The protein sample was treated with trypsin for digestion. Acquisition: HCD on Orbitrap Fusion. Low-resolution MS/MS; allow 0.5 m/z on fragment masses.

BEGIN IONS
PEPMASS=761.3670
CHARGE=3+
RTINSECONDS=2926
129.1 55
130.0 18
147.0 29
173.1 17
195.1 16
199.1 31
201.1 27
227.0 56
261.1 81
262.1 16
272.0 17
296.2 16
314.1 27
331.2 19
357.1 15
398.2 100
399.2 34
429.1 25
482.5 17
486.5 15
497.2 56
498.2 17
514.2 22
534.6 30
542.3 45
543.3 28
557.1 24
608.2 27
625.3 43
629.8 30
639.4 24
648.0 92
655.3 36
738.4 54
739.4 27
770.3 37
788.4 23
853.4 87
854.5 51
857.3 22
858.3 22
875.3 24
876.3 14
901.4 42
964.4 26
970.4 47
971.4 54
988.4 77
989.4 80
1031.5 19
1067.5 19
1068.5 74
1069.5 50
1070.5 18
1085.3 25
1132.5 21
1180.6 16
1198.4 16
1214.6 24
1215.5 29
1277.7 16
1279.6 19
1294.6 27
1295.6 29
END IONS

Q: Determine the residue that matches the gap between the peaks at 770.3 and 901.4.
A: The interval measures 131.1 and matches methionine (M), residue mass 131.0.

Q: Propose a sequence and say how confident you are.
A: ISFGHIDMSPESQDLQVHGGK
Assignment confidence: confident
Other candidates: none in contention

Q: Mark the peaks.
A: y_1 (147.0), y_3 (261.1), y_4 (398.2), y_5 (497.2), y_6 (625.3), y_7 (738.4), y_8 (853.4), y_10³⁺ (357.1), y_12 (1294.6), y_12²⁺ (648.0), b_2 (201.1), b_5 (542.3), b_6 (655.3), b_7 (770.3), b_8 (901.4), b_9 (988.4), b_11 (1214.6), y_1-H2O (129.1), y_9-NH3 (964.4), y_11-NH3 (1180.6), b_9-H2O (970.4), a_2 (173.1), a_5 (514.2), b_11²⁺ or y_6-NH3 (608.2), y_10 or b_20²⁺ (1068.5), y_4 M+1 (399.2), y_5 M+1 (498.2), y_7 M+1 (739.4), y_8 M+1 (854.5)

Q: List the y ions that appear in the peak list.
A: y1, y3, y4, y5, y6, y7, y8, y10 and y12.

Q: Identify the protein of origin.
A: MGC82602 protein (MGC82602, Q6GPU5), residues 42 to 62; number of other genes with the same peptide: 1.